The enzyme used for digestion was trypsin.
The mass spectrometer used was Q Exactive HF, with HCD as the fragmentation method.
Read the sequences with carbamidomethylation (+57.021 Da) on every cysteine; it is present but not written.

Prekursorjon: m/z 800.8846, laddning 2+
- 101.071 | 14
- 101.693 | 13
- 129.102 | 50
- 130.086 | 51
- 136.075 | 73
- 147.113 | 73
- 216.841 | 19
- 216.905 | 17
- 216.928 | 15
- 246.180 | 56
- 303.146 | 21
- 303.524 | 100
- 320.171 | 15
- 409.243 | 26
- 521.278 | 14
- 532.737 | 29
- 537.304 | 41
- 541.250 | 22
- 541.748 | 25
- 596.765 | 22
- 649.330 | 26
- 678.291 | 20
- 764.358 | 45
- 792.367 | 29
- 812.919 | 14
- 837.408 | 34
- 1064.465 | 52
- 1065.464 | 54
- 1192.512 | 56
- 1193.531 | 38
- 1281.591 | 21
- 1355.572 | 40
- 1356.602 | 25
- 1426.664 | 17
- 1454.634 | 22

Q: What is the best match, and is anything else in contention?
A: YRSEIDANDQYVK, confident, 99%

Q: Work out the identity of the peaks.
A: 101.071 = immonium Q | 129.102 = y1-H2O+ | 130.086 = y1-NH3+ | 136.075 = immonium Y | 147.113 = y1+ | 246.180 = y2+ | 303.146 = b2-NH3+ | 320.171 = b2+ | 409.243 = y3+ | 532.737 = b9++ | 537.304 = y4+ | 596.765 = b10++ | 649.330 = b5+ | 678.291 = b11++ | 764.358 = b6+ | 792.367 = precursor-NH3++ | 837.408 = y7+ | 1064.465 = b9+ | 1065.464 = b9+ isotope | 1192.512 = b10+ | 1281.591 = y11+ | 1355.572 = b11+ | 1426.664 = a12+ | 1454.634 = b12+

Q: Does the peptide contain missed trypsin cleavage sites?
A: The chain stayed uncut after R2, which makes 1.